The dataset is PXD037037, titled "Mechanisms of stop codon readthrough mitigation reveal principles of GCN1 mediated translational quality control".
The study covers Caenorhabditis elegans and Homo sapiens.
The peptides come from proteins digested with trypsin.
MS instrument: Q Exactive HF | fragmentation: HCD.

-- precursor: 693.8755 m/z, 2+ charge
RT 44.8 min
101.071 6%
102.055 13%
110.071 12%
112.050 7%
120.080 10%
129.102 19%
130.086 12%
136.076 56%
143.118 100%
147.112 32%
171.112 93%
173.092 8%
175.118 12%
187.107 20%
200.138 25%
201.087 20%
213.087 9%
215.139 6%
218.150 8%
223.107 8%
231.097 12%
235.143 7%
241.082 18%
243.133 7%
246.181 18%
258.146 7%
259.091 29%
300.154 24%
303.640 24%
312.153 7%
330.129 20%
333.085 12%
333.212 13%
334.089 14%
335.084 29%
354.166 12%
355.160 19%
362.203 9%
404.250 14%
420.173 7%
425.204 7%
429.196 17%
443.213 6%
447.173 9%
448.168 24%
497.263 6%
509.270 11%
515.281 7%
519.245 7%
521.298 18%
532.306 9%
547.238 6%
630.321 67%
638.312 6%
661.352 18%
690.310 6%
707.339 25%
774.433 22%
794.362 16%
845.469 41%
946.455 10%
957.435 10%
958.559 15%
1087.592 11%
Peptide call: VAEELALEQAK[Carboxymethyl]K [0.75]
Precursor neutral mass: 1385.736 Da
Ions assigned:
147.112: y1+
333.212: y2+
404.250: y3+
532.306: y4+
661.352: y5+
774.433: y6+
845.469: y7+
958.559: y8+
1087.592: y9+
171.112: b2+
300.154: b3+
429.196: b4+
129.102: y1-H2O+
130.086: y1-NH3+
515.281: y4-NH3+
143.118: a2+
330.129: internal-AEE
443.213: internal-AEEL
101.071: Q immonium
102.055: E immonium